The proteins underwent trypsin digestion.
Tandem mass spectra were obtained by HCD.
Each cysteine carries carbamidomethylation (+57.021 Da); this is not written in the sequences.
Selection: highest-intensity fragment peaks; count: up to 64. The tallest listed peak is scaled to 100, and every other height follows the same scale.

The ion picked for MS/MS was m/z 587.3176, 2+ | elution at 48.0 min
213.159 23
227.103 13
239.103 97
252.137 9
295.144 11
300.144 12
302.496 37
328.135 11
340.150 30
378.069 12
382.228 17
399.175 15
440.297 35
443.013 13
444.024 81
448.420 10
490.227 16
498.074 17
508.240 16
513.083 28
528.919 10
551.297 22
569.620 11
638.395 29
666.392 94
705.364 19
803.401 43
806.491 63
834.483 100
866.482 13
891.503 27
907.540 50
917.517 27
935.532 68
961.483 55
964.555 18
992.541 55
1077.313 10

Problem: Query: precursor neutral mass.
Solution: 1172.621 Da [(m/z − 1.00728) × 2].

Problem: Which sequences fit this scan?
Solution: LVARPEPATGY (confidence 0.99)

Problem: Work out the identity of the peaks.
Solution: 213.159 is b2, 227.103 is internal PE, 239.103 is y2, 340.150 is y3, 382.228 is b7(2+), 440.297 is b4, 490.227 is y5-H2O, 508.240 is y5, 638.395 is a6, 666.392 is b6, 806.491 is a8, 834.483 is b8, 907.540 is a9, 917.517 is b9-H2O, 935.532 is b9

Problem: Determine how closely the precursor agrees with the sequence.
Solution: Theoretical m/z 587.3168; mass error +1.4 ppm.